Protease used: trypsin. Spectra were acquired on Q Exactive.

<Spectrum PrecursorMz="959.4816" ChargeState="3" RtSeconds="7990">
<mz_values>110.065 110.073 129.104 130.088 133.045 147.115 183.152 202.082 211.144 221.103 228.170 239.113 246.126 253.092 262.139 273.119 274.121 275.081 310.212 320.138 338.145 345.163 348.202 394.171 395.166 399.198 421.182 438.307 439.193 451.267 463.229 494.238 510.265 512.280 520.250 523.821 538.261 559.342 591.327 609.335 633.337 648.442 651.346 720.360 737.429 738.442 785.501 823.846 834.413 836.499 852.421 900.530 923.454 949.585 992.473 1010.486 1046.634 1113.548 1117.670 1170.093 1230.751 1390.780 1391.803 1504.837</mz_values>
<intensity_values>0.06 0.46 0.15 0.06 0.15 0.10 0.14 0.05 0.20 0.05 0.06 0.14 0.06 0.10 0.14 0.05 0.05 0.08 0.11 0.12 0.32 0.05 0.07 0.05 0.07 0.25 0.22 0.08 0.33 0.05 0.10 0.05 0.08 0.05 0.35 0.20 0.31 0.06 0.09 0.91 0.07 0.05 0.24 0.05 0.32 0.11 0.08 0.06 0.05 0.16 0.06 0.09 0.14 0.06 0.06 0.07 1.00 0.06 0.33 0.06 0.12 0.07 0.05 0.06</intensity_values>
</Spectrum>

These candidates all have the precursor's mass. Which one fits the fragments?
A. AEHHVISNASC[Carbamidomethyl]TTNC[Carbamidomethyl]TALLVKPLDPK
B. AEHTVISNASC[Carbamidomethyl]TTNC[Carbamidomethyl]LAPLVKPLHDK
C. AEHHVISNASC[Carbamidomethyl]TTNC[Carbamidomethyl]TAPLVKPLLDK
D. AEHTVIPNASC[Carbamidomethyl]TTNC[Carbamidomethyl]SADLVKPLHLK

Best fit: B

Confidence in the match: near certain
Fragment annotation: 110.073 imm. H, 130.088 y1-17, 147.115 y1, 202.082 internal SN, 211.144 internal PL, 221.103 internal HT-18, 228.170 internal VK, 239.113 internal HT, 246.126 internal C[Carbamidomethyl]L-28, 253.092 internal HD, 262.139 y2, 273.119 internal SNA, 274.121 internal C[Carbamidomethyl]L, 275.081 internal NC[Carbamidomethyl], 310.212 internal PLV, 320.138 b3-18, 338.145 b3, 348.202 internal PLH, 399.198 y3, 421.182 b4-18, 438.307 internal PLVK, 439.193 b4, 451.267 internal HTVI, 463.229 internal PLHD, 510.265 a5, 512.280 y4, 520.250 b5-18, 523.821 y9(2+), 538.261 b5, 559.342 y10(2+), 591.327 y5-18, 609.335 y5, 633.337 b6-18, 648.442 internal PLVKPL, 651.346 b6, 720.360 b7-18, 737.429 y6, 823.846 b15(2+), 834.413 b8-18, 836.499 y7, 852.421 b8, 923.454 b9, 949.585 y8, 992.473 b10-18, 1010.486 b10, 1046.634 y9, 1113.548 y20(2+), 1117.670 y10, 1170.093 y21(2+), 1230.751 y11, 1390.780 y12, 1504.837 y13